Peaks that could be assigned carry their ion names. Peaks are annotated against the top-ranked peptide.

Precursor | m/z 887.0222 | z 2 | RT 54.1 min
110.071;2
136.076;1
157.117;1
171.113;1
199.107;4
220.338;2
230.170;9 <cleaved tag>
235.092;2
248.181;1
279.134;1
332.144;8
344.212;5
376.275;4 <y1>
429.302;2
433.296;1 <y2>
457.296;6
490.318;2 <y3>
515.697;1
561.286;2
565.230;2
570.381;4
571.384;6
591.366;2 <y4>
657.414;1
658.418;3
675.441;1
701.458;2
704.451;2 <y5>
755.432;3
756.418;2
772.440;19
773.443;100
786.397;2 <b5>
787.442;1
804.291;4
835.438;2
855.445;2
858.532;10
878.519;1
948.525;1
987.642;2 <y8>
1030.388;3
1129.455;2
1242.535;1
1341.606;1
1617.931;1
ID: (tmt)-AM(ox)LQD(-h2o)IAVLTGGK(tmt), less likely
Observed mass: 1772.030 Da

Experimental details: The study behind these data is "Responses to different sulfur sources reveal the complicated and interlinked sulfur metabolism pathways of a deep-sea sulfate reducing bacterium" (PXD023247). Derived from Oceanidesulfovibrio marinus. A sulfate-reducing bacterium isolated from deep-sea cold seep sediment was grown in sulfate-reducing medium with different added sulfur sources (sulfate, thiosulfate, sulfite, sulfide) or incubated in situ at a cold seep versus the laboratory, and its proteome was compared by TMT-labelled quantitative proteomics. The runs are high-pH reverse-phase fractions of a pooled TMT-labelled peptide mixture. Sample details: run type: fraction series; strain: CS1; material: cells. Peptides were generated by digestion with trypsin. Fragment spectra were generated by HCD and measured on Q Exactive Plus.